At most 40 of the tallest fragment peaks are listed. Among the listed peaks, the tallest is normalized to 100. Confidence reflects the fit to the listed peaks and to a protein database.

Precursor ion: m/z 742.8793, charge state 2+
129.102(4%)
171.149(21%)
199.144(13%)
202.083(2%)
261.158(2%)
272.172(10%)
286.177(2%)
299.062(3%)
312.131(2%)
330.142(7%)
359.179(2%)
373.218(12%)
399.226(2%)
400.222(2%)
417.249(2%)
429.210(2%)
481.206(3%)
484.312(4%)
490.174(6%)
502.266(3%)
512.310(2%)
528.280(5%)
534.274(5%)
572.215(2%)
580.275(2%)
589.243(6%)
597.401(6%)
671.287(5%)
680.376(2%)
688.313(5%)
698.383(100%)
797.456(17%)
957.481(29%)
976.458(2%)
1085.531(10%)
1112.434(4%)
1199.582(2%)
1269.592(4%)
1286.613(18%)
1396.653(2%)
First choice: VVSNQC[+57.0215]VPVETPR
Confidence: 0.99
Chemical formula: C62H105N19O21S | Share of listed intensity explained: 87% | Bond coverage: 9 of 12 | Precursor neutral mass: 1483.744 Da
Ions assigned: 698.383 [y6]; 957.481 [y8]; 171.149 [a2]; 1286.613 [y11]; 797.456 [y7]; 199.144 [b2]; 373.218 [y3]; 1085.531 [y9]; 272.172 [y2]; 330.142 [int SNQ]; 490.174 [int SNQC[+57.0215]]; 528.280 [b5]; 688.313 [b6]; 534.274 [y9-18^2+]; 671.287 [b6-17]; 1269.592 [y11-17]; 502.266 [y4]; 429.210 [int VSNQ]; 1199.582 [y10]; 202.083 [int SN]; 286.177 [b3]; 399.226 [y7^2+]; 312.131 [int SNQ-18]; 400.222 [b4]; 680.376 [y6-18]

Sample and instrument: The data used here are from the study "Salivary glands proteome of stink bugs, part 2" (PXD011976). Sample species: Nezara viridula. Sample conditions: material: salivary glands; sex and stage: mature female; extract: soluble protein extract, trypsin digest. Enzyme: trypsin. Mass spectrometer: Q Exactive Plus.